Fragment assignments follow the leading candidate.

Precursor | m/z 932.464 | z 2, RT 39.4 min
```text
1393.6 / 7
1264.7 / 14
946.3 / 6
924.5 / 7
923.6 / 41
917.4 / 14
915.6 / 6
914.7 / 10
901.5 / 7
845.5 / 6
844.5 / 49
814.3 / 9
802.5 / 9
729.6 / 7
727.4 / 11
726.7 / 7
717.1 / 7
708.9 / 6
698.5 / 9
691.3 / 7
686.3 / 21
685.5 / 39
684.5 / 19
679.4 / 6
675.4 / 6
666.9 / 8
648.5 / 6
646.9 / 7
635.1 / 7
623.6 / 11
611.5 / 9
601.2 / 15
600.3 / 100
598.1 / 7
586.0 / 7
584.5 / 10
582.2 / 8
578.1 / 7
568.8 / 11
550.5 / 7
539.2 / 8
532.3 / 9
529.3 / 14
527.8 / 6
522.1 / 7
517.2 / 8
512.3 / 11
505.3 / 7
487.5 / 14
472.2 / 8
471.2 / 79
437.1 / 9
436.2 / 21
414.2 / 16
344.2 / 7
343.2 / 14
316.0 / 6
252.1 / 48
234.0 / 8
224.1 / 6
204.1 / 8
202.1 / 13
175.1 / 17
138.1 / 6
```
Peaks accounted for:
175.1  y1 +R
471.2  y4 +PAQ
600.3  y5 +E
343.2  b3 +SVR
529.3  b5 +GE
727.4  b7 +VV
814.3  b8 +S
901.5  b9 +S
1264.7  b12 +TFD
1393.6  b13 +E
844.5  y7-H2O
512.3  b5-NH3
923.6  precursor-H2O^2
472.2  y4+i
601.2  y5+i
845.5  y7-H2O+i
Best hit: SVRGEVVSSTFDEPAQR [0.99]
Modified residues: none
Calculated monoisotopic mass: 1862.9123 Da
Intensity explained: 45%
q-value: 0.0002
Protein: Transcription termination factor Rho (rho, A0A147IUQ9)
Position in protein: 222-238
Neutral mass: 1862.913 Da
Residues whose order the peaks leave open: S1-R3, G4-E5, T10-D12, P14-Q16

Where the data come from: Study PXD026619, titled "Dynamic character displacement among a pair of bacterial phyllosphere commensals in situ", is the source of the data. Species listed for the study: Rhizobium sp. Leaf68 and Sphingomonas sp. Leaf257. The sample was digested using trypsin. MS/MS on Orbitrap Fusion, fragmentation by HCD. Low-resolution MS/MS; allow 0.5 m/z on fragment masses.